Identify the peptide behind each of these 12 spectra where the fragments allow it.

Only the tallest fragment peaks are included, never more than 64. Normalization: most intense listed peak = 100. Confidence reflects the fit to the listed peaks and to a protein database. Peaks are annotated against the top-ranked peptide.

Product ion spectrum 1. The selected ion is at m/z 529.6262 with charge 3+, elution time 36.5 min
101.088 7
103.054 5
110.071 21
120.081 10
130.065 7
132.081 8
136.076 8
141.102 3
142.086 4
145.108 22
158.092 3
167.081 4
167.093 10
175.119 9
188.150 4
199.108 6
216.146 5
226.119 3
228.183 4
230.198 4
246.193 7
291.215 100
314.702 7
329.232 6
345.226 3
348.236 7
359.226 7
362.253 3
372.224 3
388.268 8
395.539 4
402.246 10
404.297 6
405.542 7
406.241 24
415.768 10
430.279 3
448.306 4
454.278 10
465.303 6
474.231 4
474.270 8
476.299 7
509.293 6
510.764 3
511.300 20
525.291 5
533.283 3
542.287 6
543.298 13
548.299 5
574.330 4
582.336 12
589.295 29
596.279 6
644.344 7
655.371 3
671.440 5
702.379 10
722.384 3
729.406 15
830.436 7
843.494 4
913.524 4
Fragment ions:
291.215 → y1 +K[iTRAQ4plex]
406.241 → y2 +N[Deamidated]
543.298 → y3 +H
644.344 → y4 +T
345.226 → b2 +[iTRAQ4plex]-SL
474.270 → b3 +E
589.295 → b4 +D
702.379 → b5 +L
830.436 → b6 +Q
525.291 → y3-H2O
548.299 → y8-H2O++
110.071 → Imm-H
145.108 → whole tag
Proposed peptide: [iTRAQ4plex]-SLEDLQLTHN[Deamidated]K[iTRAQ4plex] (confidence 99%)

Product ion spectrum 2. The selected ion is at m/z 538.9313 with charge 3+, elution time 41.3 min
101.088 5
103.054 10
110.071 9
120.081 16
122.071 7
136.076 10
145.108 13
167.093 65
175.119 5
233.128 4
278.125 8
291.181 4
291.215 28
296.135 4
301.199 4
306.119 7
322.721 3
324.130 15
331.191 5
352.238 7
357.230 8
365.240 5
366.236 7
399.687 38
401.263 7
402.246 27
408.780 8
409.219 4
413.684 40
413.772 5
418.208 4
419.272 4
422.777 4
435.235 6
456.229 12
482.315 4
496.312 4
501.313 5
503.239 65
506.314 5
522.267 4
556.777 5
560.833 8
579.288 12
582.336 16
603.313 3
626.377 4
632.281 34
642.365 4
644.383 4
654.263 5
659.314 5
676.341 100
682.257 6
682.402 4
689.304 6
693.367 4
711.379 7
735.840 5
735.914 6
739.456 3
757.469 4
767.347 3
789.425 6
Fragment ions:
175.119 → y1 +R
435.235 → y3 +PY
522.267 → y4 +S
579.288 → y5 +G
676.341 → y6 +P
789.425 → y7 +I
556.777 → y9++ +EH[Carbamidomethyl]
331.191 → b1 +[iTRAQ4plex]-W
503.239 → b3 +GD
632.281 → b4 +E
413.684 → b5++ +H[Carbamidomethyl]
418.208 → y3-NH3
659.314 → y6-NH3
296.135 → internal EH[Carbamidomethyl]-CO
306.119 → internal EH[Carbamidomethyl]-H2O
324.130 → internal EH[Carbamidomethyl]
110.071 → Imm-H
136.076 → Imm-Y
145.108 → whole tag
Proposed peptide: [iTRAQ4plex]-WGDEH[Carbamidomethyl]IPGSPYR (confidence 70%)

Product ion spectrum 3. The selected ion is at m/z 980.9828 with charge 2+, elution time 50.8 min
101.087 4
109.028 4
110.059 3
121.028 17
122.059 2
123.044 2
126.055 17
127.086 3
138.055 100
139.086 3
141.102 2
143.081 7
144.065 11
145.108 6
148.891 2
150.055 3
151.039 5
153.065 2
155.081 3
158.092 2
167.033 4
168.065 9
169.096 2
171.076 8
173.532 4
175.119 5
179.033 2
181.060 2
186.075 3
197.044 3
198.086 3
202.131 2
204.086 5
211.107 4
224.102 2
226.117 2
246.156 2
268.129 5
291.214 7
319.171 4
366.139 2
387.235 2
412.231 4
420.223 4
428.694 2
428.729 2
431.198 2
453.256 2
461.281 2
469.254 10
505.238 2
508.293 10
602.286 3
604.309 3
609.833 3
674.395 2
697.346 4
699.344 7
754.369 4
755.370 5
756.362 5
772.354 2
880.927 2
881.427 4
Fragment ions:
175.119 → y1 +R
319.171 → y3 +SG
505.238 → y5 +GE
602.286 → y6 +P
699.344 → y7 +P
756.362 → y8 +G
604.309 → y13++
202.131 → b1 +[iTRAQ4plex]-G
412.231 → b3 +PP[Oxidation]
469.254 → b4 +G
697.346 → b6 +PM
754.369 → b7 +G
158.092 → y1-NH3
145.108 → whole tag
Proposed peptide: [iTRAQ4plex]-GPP[Oxidation]GPMGPP[Oxidation]GLAGPPGESGR (confidence 65%)

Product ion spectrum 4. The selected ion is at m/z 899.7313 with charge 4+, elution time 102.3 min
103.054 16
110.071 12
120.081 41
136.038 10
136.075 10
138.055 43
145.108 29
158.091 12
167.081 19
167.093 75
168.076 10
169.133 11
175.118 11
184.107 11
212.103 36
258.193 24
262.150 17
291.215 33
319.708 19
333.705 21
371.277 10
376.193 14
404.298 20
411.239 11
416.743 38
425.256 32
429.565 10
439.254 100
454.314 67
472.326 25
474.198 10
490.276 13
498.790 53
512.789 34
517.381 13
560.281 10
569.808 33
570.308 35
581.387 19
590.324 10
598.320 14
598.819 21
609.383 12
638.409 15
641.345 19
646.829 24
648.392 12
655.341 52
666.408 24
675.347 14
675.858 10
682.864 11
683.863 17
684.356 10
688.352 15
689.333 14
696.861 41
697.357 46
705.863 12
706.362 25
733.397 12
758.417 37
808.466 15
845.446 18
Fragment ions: none made
Proposed peptide: not identified

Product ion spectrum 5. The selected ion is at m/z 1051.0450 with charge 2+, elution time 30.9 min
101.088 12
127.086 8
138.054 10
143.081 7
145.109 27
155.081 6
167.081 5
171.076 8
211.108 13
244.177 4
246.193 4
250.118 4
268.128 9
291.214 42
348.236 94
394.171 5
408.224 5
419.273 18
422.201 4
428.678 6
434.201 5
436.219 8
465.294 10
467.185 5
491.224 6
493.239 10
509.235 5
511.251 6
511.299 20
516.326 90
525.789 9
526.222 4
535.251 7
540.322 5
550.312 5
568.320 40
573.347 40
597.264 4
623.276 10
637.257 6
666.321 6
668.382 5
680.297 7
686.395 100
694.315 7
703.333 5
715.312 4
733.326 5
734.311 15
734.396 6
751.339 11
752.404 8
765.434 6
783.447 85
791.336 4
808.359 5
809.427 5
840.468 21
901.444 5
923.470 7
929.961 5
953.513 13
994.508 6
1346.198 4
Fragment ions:
291.214 → y1 +K[iTRAQ4plex]
348.236 → y2 +G
419.273 → y3 +A
516.326 → y4 +P
573.347 → y5 +G
686.395 → y6 +P[Oxidation]
783.447 → y7 +P
840.468 → y8 +G
953.513 → y9 +P[Oxidation]
525.789 → y10++ +P
244.177 → b1 +[iTRAQ4plex]-V
511.299 → b4 +GPP[Oxidation]
568.320 → b5 +G
752.404 → b7 +PS
809.427 → b8 +G
923.470 → b9 +N
994.508 → b10 +A
550.312 → b5-H2O
734.396 → b7-H2O
540.322 → a5
127.086 → internal GP-CO
143.081 → internal P[Oxidation]G-CO
155.081 → internal GP
171.076 → internal P[Oxidation]G
211.108 → internal PP[Oxidation]
268.128 → internal GPP[Oxidation]
436.219 → internal PP[Oxidation]GPA
493.239 → internal PP[Oxidation]GPAG
509.235 → internal PP[Oxidation]GPSG
526.222 → internal P[Oxidation]GPSGN
535.251 → internal PP[Oxidation]GPP[Oxidation]G
145.109 → whole tag
Proposed peptide: [iTRAQ4plex]-VGPP[Oxidation]GPSGNAGPP[Oxidation]GPP[Oxidation]GPAGK[iTRAQ4plex] (confidence 70%)

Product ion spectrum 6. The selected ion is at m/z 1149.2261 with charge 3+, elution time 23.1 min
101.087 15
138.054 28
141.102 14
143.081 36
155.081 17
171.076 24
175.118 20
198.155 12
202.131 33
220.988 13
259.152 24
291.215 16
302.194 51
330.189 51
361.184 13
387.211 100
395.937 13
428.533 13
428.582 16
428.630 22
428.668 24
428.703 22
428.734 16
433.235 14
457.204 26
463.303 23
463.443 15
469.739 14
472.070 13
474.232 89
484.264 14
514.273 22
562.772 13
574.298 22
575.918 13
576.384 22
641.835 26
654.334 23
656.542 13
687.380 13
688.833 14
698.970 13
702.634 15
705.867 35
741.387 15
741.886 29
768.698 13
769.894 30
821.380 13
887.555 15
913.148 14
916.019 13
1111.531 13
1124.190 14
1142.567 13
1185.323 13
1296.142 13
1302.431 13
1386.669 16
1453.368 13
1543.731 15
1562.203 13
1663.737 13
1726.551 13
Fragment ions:
175.118 → y1 +R
361.184 → y3 +GE
474.232 → y4 +P[Oxidation]
1543.731 → y16
202.131 → b1 +[iTRAQ4plex]-G
259.152 → b2 +G
330.189 → b3 +A
387.211 → b4 +G
484.264 → b5 +P
654.334 → b7 +P[Oxidation]G
641.835 → b12++
705.867 → b14++ +GA
741.387 → b15++ +A
769.894 → b16++ +G
457.204 → y4-NH3
302.194 → a3
143.081 → internal AA
155.081 → internal GP
171.076 → internal P[Oxidation]G
Proposed peptide: [iTRAQ4plex]-GGAGPP[Oxidation]GP[Oxidation]EGGK[iTRAQ4plex]GAAGPP[Oxidation]GPP[Oxidation]GAAGTP[Oxidation]GLQGMP[Oxidation]GER (confidence 35%)

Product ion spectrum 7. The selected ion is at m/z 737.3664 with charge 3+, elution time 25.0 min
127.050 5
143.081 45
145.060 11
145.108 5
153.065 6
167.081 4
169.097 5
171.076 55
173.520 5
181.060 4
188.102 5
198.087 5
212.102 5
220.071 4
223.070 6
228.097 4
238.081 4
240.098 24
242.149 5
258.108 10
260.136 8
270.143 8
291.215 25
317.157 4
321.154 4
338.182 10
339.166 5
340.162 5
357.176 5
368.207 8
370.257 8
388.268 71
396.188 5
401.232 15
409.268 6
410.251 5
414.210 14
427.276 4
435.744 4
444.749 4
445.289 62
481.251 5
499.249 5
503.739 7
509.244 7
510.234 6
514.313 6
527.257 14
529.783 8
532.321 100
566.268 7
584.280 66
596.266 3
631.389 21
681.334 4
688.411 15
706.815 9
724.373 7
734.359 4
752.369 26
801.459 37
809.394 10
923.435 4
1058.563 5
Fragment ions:
291.215 → y1 +K[iTRAQ4plex]
388.268 → y2 +P
445.289 → y3 +G
532.321 → y4 +S
631.389 → y5 +V
688.411 → y6 +G
801.459 → y7 +P[Oxidation]
401.232 → y7++
444.749 → y8++ +S
1058.563 → y10 +P[Oxidation]G
529.783 → y10++
260.136 → b1 +[iTRAQ4plex]-D
317.157 → b2 +G
414.210 → b3 +P
527.257 → b4 +P[Oxidation]
584.280 → b5 +G
681.334 → b6 +P
752.369 → b7 +A
809.394 → b8 +G
923.435 → b9 +N
370.257 → y2-H2O
427.276 → y3-H2O
514.313 → y4-H2O
435.744 → y8-H2O++
509.244 → b4-H2O
566.268 → b5-H2O
734.359 → b7-H2O
724.373 → a7
127.050 → internal GS-H2O
143.081 → internal P[Oxidation]G-CO
145.060 → internal GS
169.097 → internal PA
171.076 → internal P[Oxidation]G
240.098 → internal P[Oxidation]GS-H2O
258.108 → internal P[Oxidation]GS
270.143 → internal P[Oxidation]GV
339.166 → internal P[Oxidation]GPA
340.162 → internal PAGN
357.176 → internal SP[Oxidation]GV
396.188 → internal P[Oxidation]GPAG
510.234 → internal P[Oxidation]GPAGN
145.108 → whole tag
Proposed peptide: [iTRAQ4plex]-DGPP[Oxidation]GPAGNTGAP[Oxidation]GSP[Oxidation]GVSGPK[iTRAQ4plex] (confidence 75%)

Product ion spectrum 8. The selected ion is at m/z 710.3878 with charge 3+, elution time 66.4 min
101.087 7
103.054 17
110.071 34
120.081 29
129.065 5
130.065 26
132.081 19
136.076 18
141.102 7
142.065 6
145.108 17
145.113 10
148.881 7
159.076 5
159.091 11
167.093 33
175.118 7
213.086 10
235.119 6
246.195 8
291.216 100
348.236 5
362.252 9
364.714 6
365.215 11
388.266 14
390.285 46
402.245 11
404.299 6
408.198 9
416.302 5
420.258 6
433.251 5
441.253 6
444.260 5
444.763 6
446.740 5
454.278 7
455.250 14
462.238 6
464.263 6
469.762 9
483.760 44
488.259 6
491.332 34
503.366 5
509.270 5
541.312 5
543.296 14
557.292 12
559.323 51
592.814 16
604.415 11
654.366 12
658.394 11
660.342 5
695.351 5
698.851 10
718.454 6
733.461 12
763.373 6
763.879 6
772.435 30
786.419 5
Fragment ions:
291.216 → y1 +K[iTRAQ4plex]
390.285 → y2 +V
491.332 → y3 +T
604.415 → y4 +L
733.461 → y5 +E
559.323 → b4
658.394 → b5 +V
772.435 → b6 +N
483.760 → b7++ +H[Carbamidomethyl]
557.292 → b8++ +F
592.814 → b9++ +A
698.851 → b11++ +PD
763.373 → b12++ +E
464.263 → y7-H2O++
541.312 → b4-H2O
416.302 → a3
213.086 → internal PD
408.198 → internal VNH[Carbamidomethyl]
110.071 → Imm-H
120.081 → Imm-F
763.879 → b12++ isotope
Proposed peptide: [iTRAQ4plex]-VSLDVNH[Carbamidomethyl]FAPDELTVK[iTRAQ4plex] (confidence 75%)

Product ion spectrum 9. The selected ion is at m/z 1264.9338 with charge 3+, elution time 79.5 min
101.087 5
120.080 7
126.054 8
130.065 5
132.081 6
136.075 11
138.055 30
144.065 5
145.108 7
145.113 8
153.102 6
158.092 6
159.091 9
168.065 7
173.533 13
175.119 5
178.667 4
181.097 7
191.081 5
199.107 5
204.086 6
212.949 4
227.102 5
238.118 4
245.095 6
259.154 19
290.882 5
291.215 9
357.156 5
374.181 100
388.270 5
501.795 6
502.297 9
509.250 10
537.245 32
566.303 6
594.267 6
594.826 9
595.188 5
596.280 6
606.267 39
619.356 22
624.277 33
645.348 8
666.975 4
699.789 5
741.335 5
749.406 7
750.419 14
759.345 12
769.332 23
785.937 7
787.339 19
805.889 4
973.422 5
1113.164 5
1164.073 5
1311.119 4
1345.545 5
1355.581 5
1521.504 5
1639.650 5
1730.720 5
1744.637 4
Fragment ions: none made
Proposed peptide: no peptide assigned

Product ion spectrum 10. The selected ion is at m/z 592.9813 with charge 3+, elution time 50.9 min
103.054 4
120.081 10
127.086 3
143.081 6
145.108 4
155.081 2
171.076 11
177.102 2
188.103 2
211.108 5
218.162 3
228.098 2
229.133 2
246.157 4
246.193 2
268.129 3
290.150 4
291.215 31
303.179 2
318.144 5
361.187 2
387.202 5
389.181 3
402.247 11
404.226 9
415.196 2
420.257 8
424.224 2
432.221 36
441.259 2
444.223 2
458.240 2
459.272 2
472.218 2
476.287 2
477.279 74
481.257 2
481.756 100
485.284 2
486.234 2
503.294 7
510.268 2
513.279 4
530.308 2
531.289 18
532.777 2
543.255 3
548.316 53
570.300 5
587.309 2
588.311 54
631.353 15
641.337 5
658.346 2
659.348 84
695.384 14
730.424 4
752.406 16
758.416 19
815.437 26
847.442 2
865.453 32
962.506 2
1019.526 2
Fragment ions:
291.215 → y1 +K[iTRAQ4plex]
420.257 → y2 +E
477.279 → y3 +G
548.316 → y4 +A
695.384 → y5 +F
752.406 → y6 +G
865.453 → y7 +P[Oxidation]
962.506 → y8 +P
481.756 → y8++
1019.526 → y9 +G
510.268 → y9++
246.157 → b1 +[iTRAQ4plex]-T
303.179 → b2 +G
432.221 → b3 +E
531.289 → b4 +V
588.311 → b5 +G
659.348 → b6 +A
758.416 → b7 +V
815.437 → b8 +G
402.247 → y2-H2O
459.272 → y3-H2O
530.308 → y4-H2O
847.442 → y7-H2O
424.224 → y7-H2O++
513.279 → b4-H2O
570.300 → b5-H2O
641.337 → b6-H2O
218.162 → a1
404.226 → a3
503.294 → a4
631.353 → a6
730.424 → a7
587.309 → p-NH3+++
127.086 → internal GP-CO
143.081 → internal P[Oxidation]G-CO
155.081 → internal GP
171.076 → internal P[Oxidation]G
211.108 → internal PP[Oxidation]
268.129 → internal GPP[Oxidation]
318.144 → internal P[Oxidation]GF
389.181 → internal P[Oxidation]GFA
415.196 → internal PP[Oxidation]GF
486.234 → internal PP[Oxidation]GFA
543.255 → internal PP[Oxidation]GFAG
120.081 → Imm-F
145.108 → whole tag
Proposed peptide: [iTRAQ4plex]-TGEVGAVGPP[Oxidation]GFAGEK[iTRAQ4plex] (confidence 90%)

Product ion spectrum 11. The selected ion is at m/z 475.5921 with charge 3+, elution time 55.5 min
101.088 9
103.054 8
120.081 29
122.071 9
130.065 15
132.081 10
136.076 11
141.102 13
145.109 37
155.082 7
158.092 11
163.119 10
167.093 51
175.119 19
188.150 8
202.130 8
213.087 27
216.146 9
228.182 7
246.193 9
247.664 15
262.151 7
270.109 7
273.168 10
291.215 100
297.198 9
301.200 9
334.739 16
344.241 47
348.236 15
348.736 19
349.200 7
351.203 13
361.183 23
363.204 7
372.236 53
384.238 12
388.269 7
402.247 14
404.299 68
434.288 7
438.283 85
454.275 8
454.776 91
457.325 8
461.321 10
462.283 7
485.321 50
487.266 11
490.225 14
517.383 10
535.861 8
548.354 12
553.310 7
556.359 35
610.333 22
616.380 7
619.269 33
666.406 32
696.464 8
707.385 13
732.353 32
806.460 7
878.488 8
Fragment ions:
175.119 → y1 +R
361.183 → y2 +E[Carbamidomethyl]
490.225 → y3 +E
619.269 → y4 +E
732.353 → y5 +L
216.146 → b1 +[iTRAQ4plex]-A
273.168 → b2 +G
372.236 → b3 +V
485.321 → b4 +L
556.359 → b5 +A
158.092 → y1-NH3
188.150 → a1
344.241 → a3
457.325 → a4
145.109 → whole tag
Proposed peptide: [iTRAQ4plex]-AGVLAHLEEE[Carbamidomethyl]R (confidence 70%)

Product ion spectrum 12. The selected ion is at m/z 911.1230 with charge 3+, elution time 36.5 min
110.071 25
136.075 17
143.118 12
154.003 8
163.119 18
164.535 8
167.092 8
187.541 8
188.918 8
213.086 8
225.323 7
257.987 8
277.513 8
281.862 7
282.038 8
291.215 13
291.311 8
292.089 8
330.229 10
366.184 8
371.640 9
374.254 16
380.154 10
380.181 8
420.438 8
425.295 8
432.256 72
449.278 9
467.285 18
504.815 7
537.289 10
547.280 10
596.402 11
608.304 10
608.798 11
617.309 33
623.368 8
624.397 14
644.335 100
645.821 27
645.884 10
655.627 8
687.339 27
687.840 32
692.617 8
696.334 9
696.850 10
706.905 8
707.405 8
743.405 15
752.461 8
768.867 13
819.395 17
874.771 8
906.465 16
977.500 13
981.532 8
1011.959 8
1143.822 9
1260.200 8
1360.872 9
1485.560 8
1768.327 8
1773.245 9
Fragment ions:
432.256 → y4
547.280 → y5 +D
644.335 → y6 +P
743.405 → y7 +V
906.465 → y8 +Y
977.500 → y9 +A
374.254 → b2 +K[iTRAQ4plex]T
624.397 → b4 +HI
752.461 → b5 +Q
981.532 → b7 +DN
617.309 → b9++ +HD
645.821 → b10++ +G
696.334 → b11++ +T
608.304 → b9-H2O++
608.798 → b9-NH3++
687.339 → b11-H2O++
687.840 → b11-NH3++
768.867 → b12-H2O++
819.395 → b13-H2O++
596.402 → a4
213.086 → internal PD
110.071 → Imm-H
136.075 → Imm-Y
Proposed peptide: K[iTRAQ4plex]THIQDNHDGTYTVAYVPDVTGR (confidence 90%); [iTRAQ4plex]-KTHIQDNHDGTYTVAYVPDVTGR (confidence 5%)

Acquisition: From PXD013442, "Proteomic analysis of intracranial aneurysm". Sample organism: Homo sapiens. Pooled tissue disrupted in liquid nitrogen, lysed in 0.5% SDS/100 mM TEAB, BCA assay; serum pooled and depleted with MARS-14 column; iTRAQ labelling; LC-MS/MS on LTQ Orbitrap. Proteins were proteolysed with trypsin. MS instrument: LTQ Orbitrap | fragmentation: HCD.